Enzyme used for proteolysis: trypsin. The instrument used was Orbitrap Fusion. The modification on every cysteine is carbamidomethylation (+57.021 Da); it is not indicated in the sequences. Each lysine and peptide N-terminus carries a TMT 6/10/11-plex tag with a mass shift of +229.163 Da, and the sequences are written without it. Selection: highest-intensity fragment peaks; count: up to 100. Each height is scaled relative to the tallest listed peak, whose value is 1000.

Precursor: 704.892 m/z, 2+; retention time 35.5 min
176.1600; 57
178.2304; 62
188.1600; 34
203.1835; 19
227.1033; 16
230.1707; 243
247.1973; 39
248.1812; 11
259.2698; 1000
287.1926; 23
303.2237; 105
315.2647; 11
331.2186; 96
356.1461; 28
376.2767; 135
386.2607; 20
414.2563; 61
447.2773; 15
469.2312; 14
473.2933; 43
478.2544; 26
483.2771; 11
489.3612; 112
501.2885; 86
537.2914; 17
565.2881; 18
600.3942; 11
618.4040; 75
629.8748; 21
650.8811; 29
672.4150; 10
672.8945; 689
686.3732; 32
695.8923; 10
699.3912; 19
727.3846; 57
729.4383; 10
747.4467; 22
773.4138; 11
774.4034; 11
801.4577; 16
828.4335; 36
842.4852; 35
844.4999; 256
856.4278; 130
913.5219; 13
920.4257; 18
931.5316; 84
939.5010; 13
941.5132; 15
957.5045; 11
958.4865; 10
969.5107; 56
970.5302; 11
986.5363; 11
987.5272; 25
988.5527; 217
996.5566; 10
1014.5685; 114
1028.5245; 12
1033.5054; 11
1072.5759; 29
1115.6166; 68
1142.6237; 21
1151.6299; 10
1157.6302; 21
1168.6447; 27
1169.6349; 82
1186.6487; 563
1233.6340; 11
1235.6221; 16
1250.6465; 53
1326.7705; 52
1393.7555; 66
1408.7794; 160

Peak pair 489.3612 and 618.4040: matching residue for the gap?
Peak-to-peak difference 129.0428; matches glutamate (E), residue mass 129.0426.

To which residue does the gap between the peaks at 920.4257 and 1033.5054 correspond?
Spacing 113.0797 -> leucine or isoleucine (L/I), residue mass 113.0841.

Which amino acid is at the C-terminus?
K = lysine.

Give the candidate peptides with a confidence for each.
TM(ox)SPEELK (prob. 99%)

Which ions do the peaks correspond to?
672.8945: precursor-64^2, 844.4999: y5, 230.1707: whole tag, 1408.7794: precursor, 376.2767: y1, 856.4278: b6-64, 1014.5685: y7-64, 489.3612: y2, 303.2237: a1, 331.2186: b1, 501.2885: b3-64, 931.5316: y6, 618.4040: y3, 414.2563: b2-64, 727.3846: b5-64, 969.5107: b7-64, 478.2544: b2, 747.4467: y4, 920.4257: b6, 565.2881: b3, 537.2914: a3, 913.5219: y6-18, 1033.5054: b7, 600.3942: y3-18, 695.8923: precursor-18^2, 729.4383: y4-18

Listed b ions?
b1, b2, b3, b6 and b7.

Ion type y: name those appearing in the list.
y1, y2, y3, y4, y5 and y6.

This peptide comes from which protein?
Queuine tRNA-ribosyltransferase (tgt, O32053), residues 47 to 54.

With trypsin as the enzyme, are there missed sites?
No, none.